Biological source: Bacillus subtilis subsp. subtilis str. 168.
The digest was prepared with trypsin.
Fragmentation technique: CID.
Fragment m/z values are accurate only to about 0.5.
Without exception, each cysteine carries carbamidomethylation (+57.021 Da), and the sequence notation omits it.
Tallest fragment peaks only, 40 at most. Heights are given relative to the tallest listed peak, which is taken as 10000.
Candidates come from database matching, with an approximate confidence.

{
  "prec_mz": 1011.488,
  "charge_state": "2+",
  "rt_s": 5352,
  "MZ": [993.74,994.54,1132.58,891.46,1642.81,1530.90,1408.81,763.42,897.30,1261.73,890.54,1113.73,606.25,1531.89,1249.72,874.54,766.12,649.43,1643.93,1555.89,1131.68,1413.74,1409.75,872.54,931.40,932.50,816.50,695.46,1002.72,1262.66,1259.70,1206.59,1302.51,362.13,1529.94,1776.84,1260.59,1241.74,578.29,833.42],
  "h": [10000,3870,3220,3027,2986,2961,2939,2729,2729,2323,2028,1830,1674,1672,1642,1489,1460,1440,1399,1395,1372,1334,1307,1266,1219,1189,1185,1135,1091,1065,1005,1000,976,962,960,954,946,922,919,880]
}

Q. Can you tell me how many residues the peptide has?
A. 17 amino acid residues.

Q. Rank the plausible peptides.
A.
1. EHLSFFEQLQNSQSEAK (0.90)

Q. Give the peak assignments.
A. 649.43 (y6), 763.42 (y7), 872.54 (b7-H2O), 874.54 (y8-NH3), 890.54 (b7), 891.46 (y8), 1002.72 (p-H2O++), 1113.73 (b9-H2O), 1131.68 (b9), 1132.58 (y10), 1241.74 (b10-H2O), 1259.70 (b10), 1260.59 (b10 13C), 1261.73 (y11), 1262.66 (y11 13C), 1408.81 (y12), 1409.75 (y12 13C), 1555.89 (y13), 1642.81 (y14), 1643.93 (y14 13C)

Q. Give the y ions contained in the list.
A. y6, y7, y8, y10, y11, y12, y13 and y14.

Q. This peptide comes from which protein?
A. Uncharacterized protein YwpF (ywpF, P94588), residues 50 to 66.

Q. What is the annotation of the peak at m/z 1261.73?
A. m/z 1261.73 = y11; the last 11 residues (EQLQNSQSEAK), charge 1+.

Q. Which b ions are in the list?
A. b7, b9 and b10.